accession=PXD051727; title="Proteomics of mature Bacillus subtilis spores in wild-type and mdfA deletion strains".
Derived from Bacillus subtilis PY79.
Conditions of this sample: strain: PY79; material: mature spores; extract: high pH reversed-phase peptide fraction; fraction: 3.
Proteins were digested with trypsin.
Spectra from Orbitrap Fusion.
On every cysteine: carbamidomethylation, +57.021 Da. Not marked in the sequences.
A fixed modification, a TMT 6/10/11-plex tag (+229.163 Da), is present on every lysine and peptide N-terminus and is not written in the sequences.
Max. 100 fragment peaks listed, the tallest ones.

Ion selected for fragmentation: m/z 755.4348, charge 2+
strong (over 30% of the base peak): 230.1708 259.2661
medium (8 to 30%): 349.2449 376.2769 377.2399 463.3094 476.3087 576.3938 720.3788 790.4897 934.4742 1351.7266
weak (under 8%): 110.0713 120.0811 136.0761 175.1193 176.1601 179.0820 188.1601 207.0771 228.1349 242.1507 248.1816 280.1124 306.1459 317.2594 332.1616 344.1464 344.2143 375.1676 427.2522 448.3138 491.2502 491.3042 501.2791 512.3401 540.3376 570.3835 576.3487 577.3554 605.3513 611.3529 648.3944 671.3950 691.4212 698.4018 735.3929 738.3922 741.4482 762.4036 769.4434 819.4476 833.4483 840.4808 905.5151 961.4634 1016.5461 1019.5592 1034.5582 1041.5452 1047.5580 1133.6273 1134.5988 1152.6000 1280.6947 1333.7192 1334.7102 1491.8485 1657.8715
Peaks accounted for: 376.2769 (y1 +K), 463.3094 (y2 +S), 576.3938 (y3 +L), 691.4212 (y4 +D), 790.4897 (y5 +V), 905.5151 (y6 +D), 1034.5582 (y7 +E), 1133.6273 (y8 +V), 377.2399 (b1 +F), 476.3087 (b2 +V), 605.3513 (b3 +E), 720.3788 (b4 +D), 819.4476 (b5 +V), 934.4742 (b6 +D), 1047.5580 (b7 +L), 1134.5988 (b8 +S), 1016.5461 (y7-18), 349.2449 (a1), 448.3138 (a2), 577.3554 (a3), 1019.5592 (a7), 344.1464 (internal VED), 120.0811 (F immonium), 230.1708 (intact tag)
Rank 1: FVEDVDLSK 99%
Chemical formula: C63[13C]8H114N12[15N]2O21; Theoretical neutral mass: 1508.8492 Da; Cleavages seen: 8 of 8; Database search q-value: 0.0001; Protein: Glycine betaine transport ATP-binding protein OpuAA (opuAA, P46920); Residues: 269-277; Precursor neutral mass: 1508.855 Da; Order not fixed by the main ion series: none